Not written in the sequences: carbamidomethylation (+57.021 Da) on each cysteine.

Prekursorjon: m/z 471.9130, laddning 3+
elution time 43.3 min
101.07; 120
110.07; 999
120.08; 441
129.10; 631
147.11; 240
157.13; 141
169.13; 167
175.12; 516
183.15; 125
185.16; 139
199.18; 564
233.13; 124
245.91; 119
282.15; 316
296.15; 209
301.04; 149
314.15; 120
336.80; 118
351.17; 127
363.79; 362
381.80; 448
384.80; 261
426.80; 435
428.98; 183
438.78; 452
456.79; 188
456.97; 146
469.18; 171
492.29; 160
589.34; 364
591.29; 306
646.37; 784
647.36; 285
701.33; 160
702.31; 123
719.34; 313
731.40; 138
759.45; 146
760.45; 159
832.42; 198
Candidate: M(ox)LEQHIGPAVFR
Confidence in the match: high, 90%
Matched intensity: 36%; Bonds covered: 5 of 11; Protein: Aminopeptidase (NITMOv2_0271, A0A0K2G701); Residues: 447-458; Species: Nitrospira moscoviensis; Precursor neutral mass: 1412.717 Da; Order taken from the database: M1-H5, A9-F11
Peaks accounted for:
- 110.07: immonium H
- 646.37: y6
- 175.12: y1
- 120.08: immonium F
- 589.34: y5
- 591.29: b5-CH4SO
- 492.29: y4
- 759.45: y7
- 233.13: a2
- 101.07: immonium Q

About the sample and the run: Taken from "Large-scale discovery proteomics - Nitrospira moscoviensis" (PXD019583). This sample is of Nitrospira moscoviensis origin. Deep discovery proteomics of the nitrite-oxidizing bacterium Nitrospira moscoviensis grown on nitrite in a membrane bioreactor, to confirm expression of a genome-scale metabolic model. A soluble/whole-cell protein digest was split into 8 high pH reversed-phase fractions, and a membrane protein fraction was digested with five protease schemes; each was injected in duplicate. Conditions of this sample: run type: fraction series; strain: M-1; genome: NZ_CP011801.1; material: cells; medium: NOB mineral salts medium with nitrite; setting: membrane bioreactor, steady state; extract: soluble protein fraction, high pH reversed-phase fractionated; fraction: high pH fraction 6. The protein sample was treated with trypsin for digestion. Acquired on Q Exactive.